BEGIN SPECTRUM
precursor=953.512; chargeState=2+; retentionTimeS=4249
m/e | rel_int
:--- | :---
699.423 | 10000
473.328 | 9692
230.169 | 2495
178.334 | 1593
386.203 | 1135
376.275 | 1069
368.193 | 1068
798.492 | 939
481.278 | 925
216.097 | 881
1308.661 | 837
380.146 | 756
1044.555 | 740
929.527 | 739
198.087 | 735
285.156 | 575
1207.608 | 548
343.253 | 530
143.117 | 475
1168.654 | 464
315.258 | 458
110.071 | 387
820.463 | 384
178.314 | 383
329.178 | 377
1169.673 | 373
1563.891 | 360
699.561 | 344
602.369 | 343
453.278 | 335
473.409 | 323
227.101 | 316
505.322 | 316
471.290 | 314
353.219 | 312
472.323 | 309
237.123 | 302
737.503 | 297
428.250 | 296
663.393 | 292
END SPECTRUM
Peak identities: 376.275 [y1 +K[+229.1629]], 473.328 [y2 +P], 602.369 [y3 +E], 699.423 [y4 +P], 798.492 [y5 +V], 929.527 [y6 +M], 1044.555 [y7 +D], 1308.661 [y9 +TY], 285.156 [b3 +GIN], 386.203 [b4 +T], 1207.608 [b11], 368.193 [b4-H2O], 481.278 [b5-H2O], 143.117 [a2], 198.087 [internal NT-H2O], 216.097 [internal NT], 227.101 [internal PE], 380.146 [internal TYD], 428.250 [internal NTLV], 230.169 [intact tag]
Rank 1: GINTLVTYDMVPEPK[+229.1629]
P(correct): 99%
PTMs: a TMT 6/10/11-plex tag on K15
Bonds covered: 10 of 14
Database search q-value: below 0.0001
Organism: Homo sapiens

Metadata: organism=Homo sapiens. Recorded for this sample: material: cultured cells. Enzyme: trypsin. MS2 spectra: HCD, acquired on Orbitrap Fusion Lumos.